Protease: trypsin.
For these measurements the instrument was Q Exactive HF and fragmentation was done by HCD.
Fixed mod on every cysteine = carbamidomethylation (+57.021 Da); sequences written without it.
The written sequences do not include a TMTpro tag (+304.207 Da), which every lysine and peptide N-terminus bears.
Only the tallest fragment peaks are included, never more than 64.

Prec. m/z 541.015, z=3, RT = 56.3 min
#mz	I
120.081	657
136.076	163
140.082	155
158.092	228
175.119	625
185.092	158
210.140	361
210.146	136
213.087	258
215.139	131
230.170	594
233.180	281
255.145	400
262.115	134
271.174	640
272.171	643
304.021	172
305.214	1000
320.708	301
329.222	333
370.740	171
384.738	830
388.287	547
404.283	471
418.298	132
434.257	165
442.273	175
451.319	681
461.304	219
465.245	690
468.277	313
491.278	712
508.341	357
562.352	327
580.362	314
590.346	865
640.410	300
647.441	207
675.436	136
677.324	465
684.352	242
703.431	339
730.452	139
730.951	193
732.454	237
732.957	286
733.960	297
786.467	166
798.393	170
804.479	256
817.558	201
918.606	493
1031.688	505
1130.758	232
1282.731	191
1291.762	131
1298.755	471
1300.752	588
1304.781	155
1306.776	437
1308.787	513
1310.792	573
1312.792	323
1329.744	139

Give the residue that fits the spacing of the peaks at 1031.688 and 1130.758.
The match is valine (V): gap 99.070, residue mass 99.068.

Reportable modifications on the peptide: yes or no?
No, there is none to report.

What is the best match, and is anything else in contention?
GEVITLKPR, 99%

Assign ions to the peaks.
[(175.12, "y1"), (272.17, "y2"), (817.56, "y4"), (918.61, "y5"), (1031.69, "y6"), (1130.76, "y7"), (491.28, "b2"), (590.35, "b3"), (703.43, "b4"), (804.48, "b5"), (675.44, "b7^2"), (158.09, "y1-17"), (255.15, "y2-17"), (786.47, "b5-18"), (562.35, "a3"), (647.44, "internal-TLK"), (305.21, "cleaved tag")]

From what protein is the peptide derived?
Dihydropyrimidinase (Dpys, Q63150), residues 495 to 503.